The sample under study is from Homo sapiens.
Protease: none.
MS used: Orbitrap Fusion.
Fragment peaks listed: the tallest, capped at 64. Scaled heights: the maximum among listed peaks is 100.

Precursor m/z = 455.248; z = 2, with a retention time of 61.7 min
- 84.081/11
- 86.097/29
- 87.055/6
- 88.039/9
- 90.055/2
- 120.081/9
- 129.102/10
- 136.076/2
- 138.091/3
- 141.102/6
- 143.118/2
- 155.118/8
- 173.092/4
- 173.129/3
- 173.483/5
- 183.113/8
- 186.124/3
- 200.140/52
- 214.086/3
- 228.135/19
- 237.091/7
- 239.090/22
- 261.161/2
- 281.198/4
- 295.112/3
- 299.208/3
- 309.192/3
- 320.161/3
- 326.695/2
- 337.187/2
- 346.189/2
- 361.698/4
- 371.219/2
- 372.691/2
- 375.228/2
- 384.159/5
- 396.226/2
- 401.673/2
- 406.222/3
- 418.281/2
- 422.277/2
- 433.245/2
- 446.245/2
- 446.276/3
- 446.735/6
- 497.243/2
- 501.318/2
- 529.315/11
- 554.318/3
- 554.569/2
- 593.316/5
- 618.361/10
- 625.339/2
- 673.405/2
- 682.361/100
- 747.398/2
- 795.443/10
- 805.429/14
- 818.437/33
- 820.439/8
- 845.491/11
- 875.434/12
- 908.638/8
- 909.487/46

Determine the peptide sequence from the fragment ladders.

The neutral mass is 908.481 Da for the 2+ precursor at m/z 455.248.

The y series goes from the C-terminus, and its starting value is water plus a proton (19.018):
y1 90.055: +71.037 = A
y2 237.091: +147.036 = M(+15.99)
y3 384.159: +147.068 = F
y4 497.243: +113.084 = L/I
y5 625.339: +128.096 = K
y6 682.361: +57.022 = G
y7 795.443: +113.082 = L/I
What remains between the final y ion and the whole peptide (MH+)? 114.05 = N

From the N-terminus, the b series, with one proton (1.007) as its origin:
b2 228.135: +227.128 = perhaps A + R, or L/I + N, or Q + V (order unknown)
b? 673.405: +445.270 = residues not identified by this step
b? 820.439: +147.034 = M(+15.99)
From the final b ion to the whole peptide (MH+ minus water): 71.04 = A

The matched peptide is NLGKLFM(ox)A, calculated mass 908.479 Da. The mass differences alone cannot distinguish L from I.

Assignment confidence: firm, 99%
Labelled peaks: 682.36 = y6, 200.14 = a2, 909.49 = precursor, 86.10 = imm(L/I), 228.14 = b2, 84.08 = imm(K-17), 795.44 = y7, 618.36 = y6-64, 120.08 = imm(F), 820.44 = b7, 237.09 = y2, 446.74 = precursor-17^2, 87.06 = a1, 384.16 = y3, 173.09 = y2-64, 186.12 = GK internal, 295.11 = FM(ox) internal, 446.28 = GKLF internal, 299.21 = LGK internal, 320.16 = y3-64, 625.34 = y5, 673.41 = b6, 396.23 = b4-17, 433.25 = y4-64, 90.06 = y1, 261.16 = LF internal, 497.24 = y4, 446.25 = precursor-18^2